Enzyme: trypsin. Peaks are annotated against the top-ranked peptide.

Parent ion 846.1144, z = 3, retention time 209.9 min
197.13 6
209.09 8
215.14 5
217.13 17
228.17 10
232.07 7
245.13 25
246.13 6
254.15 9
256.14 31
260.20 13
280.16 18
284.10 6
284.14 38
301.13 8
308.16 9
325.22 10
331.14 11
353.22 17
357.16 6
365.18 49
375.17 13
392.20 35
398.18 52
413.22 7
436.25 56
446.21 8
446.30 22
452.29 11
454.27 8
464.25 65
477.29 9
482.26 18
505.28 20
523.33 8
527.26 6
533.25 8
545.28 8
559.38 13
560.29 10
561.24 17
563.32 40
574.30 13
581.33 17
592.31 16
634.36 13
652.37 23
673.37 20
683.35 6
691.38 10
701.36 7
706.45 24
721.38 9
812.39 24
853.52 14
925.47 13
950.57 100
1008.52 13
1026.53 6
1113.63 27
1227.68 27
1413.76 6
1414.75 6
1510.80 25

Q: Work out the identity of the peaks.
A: 950.57 is y8; 464.25 is b5-H2O; 398.18 is PWN internal; 365.18 is b4-H2O; 563.32 is b6-H2O; 284.14 is PW internal; 392.20 is PFF internal; 256.14 is PW-CO internal; 1113.63 is y9; 1227.68 is y10; 245.13 is PF internal; 1510.80 is y12; 812.39 is b8; 706.45 is y6; 652.37 is b7; 446.30 is y4; 505.28 is PFFL internal; 482.26 is b5; 217.13 is PF-CO internal; 353.22 is PVGV internal; 581.33 is b6; 592.31 is PFFLS internal; 853.52 is y7; 634.36 is b7-H2O; 375.17 is C(cam)IT internal; 559.38 is y5; 1008.52 is b10-H2O; 260.20 is y2; 925.47 is b9; 452.29 is PVGVV internal; 331.14 is VAC(cam) internal; 691.38 is PFFLSV internal; 308.16 is b3-H2O; 254.15 is PVG internal; 523.33 is PVGVVA internal; 209.09 is b2-H2O; 301.13 is WN internal; 446.21 is AC(cam)IT internal; 454.27 is a5; 232.07 is AC(cam) internal; 357.16 is C(cam)IT-H2O internal; 1026.53 is b10; 1413.76 is y11; 197.13 is PV internal; 215.14 is y4-NH3²⁺

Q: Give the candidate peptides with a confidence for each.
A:
1. EPVGVVAC(cam)ITPWNYPFFLSVLK: confident, 99%

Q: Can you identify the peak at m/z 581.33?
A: m/z 581.33 is identified as b6, representing the first 6 residues (EPVGVV), charge 1+.

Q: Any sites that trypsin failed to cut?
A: The peptide contains none.

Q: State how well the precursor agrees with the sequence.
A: Calculated m/z: 846.1151; error: -0.9 ppm.

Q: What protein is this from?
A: Aldehyde dehydrogenase,putative (G4LWI3), residues 149 to 170; number of other genes with the same peptide: 1.